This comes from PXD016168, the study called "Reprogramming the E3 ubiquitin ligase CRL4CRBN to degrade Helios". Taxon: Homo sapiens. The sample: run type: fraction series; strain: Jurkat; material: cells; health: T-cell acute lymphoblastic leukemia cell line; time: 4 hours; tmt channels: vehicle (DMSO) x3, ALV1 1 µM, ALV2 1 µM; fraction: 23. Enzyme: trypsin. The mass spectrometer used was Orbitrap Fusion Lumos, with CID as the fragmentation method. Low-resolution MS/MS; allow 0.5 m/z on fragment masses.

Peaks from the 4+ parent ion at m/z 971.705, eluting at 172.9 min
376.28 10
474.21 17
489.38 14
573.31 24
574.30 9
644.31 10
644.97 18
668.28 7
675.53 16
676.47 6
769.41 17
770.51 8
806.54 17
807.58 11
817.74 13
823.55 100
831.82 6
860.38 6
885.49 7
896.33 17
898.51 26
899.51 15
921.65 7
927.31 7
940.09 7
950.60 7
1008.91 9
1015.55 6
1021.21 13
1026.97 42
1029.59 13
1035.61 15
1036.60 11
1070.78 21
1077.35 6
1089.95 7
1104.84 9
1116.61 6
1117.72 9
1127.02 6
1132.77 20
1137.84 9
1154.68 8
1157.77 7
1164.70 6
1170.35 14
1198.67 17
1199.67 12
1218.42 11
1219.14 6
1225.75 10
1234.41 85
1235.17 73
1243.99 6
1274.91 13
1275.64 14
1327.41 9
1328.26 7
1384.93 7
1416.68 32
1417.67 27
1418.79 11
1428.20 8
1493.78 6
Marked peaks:
376.28	y1
474.21	b2
489.38	y2
573.31	b3
574.30	b3 isotope
644.97	b10++
668.28	y8++
675.53	y3
676.47	y3 isotope
769.41	b5
770.51	b5 isotope
806.54	y4
807.58	y4 isotope
823.55	y17+++
896.33	b21+++
898.51	b6
899.51	b6 isotope
921.65	y5
1026.97	b24+++
1029.59	b7
1035.61	y6
1036.60	y6 isotope
1070.78	b25+++
1077.35	y14++
1089.95	b17++
1104.84	y25+++
1116.61	b8
1132.77	b26+++
1137.84	y26+++
1154.68	b18++
1198.67	y7
1199.67	y7 isotope
1218.42	b19++
1234.41	y17++
1274.91	b20++
1327.41	y19++
1384.93	y20++
1428.20	y21++
1493.78	y22++
Top hit: (+229.16)-EDVPVEMSN(+0.98)GEPGC(+57.02)HYFEQLHYNDMWLK(+229.16)
Chance of being right: 35%
Lower-ranked matches: (+229.16)-EDVPVEMSNGEPGC(+57.02)HYFEQ(+0.98)LHYNDMWLK(+229.16) (30%); (+229.16)-EDVPVEMSNGEPGC(+57.02)HYFEQLHYNDMWLK(+229.16) as its M+1 isotope (20%)
Source protein: Protein polybromo-1 (PBRM1, Q86U86)
Position in protein: 1132-1159